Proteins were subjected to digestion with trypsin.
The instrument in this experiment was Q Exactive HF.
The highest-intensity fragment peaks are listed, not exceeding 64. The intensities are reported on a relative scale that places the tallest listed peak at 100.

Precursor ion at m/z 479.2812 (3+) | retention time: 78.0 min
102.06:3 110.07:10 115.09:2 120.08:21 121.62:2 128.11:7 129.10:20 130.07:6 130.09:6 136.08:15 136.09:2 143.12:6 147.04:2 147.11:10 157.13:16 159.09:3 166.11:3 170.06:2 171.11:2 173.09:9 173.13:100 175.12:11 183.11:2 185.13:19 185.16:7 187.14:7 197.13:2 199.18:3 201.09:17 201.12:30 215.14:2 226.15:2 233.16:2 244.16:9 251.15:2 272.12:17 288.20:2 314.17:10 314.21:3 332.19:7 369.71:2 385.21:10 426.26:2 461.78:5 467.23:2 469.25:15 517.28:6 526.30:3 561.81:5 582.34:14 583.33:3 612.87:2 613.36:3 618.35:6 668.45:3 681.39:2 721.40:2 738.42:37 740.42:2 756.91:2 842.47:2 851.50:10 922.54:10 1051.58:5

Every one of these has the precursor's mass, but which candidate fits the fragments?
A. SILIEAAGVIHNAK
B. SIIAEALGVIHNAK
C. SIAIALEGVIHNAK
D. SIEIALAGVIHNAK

It is B, SIIAEALGVIHNAK.

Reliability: firm
Peak assignments: 102.06 = imm. E | 110.07 = imm. H | 129.10 = y1-18 | 130.09 = y1-17 | 143.12 = internal LG-28 | 147.11 = y1 | 157.13 = internal IA-28 | 171.11 = internal LG | 173.09 = internal AE-28 | 173.13 = a2 | 183.11 = b2-18 | 185.13 = internal IA | 201.09 = internal AE | 201.12 = b2 | 251.15 = internal IH | 272.12 = internal AEA | 314.17 = internal IAE | 314.21 = b3 | 332.19 = y3 | 369.71 = y7^2 | 385.21 = internal IAEA | 426.26 = y8^2 | 461.78 = y9^2 | 469.25 = y4 | 517.28 = y10-18^2 | 526.30 = y10^2 | 561.81 = y11^2 | 582.34 = y5 | 618.35 = y12^2 | 681.39 = y6 | 721.40 = y7-17 | 738.42 = y7 | 851.50 = y8 | 922.54 = y9 | 1051.58 = y10